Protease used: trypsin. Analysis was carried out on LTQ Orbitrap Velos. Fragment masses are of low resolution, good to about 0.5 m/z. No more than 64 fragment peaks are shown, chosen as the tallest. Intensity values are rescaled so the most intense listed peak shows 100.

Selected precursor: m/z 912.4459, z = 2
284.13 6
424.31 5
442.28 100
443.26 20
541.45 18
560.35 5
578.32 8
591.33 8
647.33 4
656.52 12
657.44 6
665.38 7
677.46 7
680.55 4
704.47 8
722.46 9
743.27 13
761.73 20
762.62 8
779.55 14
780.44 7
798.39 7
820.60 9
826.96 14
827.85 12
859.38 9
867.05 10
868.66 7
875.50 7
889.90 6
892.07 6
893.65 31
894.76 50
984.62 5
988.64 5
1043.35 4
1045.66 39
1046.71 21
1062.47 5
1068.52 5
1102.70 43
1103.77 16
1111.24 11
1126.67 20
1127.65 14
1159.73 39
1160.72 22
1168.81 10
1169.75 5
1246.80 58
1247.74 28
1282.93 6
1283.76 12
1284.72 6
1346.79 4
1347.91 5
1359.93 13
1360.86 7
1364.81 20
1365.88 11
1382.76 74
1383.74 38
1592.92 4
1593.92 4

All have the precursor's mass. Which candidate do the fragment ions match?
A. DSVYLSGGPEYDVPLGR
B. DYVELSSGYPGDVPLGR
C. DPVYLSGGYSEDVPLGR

A
Matches (b and y ions) = 18 for A, 8 for B and 7 for C.

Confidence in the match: high
Ion assignments: 284.13 (b3-18); 424.31 (y4-18); 442.28 (y4); 443.26 (y4 isotope); 541.45 (y5); 560.35 (b5-18); 578.32 (b5); 647.33 (b6-18); 656.52 (y6); 657.44 (y6 isotope); 665.38 (b6); 680.55 (y13(2+)); 704.47 (b7-18); 722.46 (b7); 779.55 (b8); 780.44 (b8 isotope); 1045.66 (y9); 1046.71 (y9 isotope); 1102.70 (y10); 1103.77 (y10 isotope); 1159.73 (y11); 1160.72 (y11 isotope); 1246.80 (y12); 1247.74 (y12 isotope); 1283.76 (b12); 1284.72 (b12 isotope); 1359.93 (y13); 1360.86 (y13 isotope); 1364.81 (b13-18); 1365.88 (b13-18 isotope); 1382.76 (b13); 1383.74 (b13 isotope); 1592.92 (b15); 1593.92 (b15 isotope)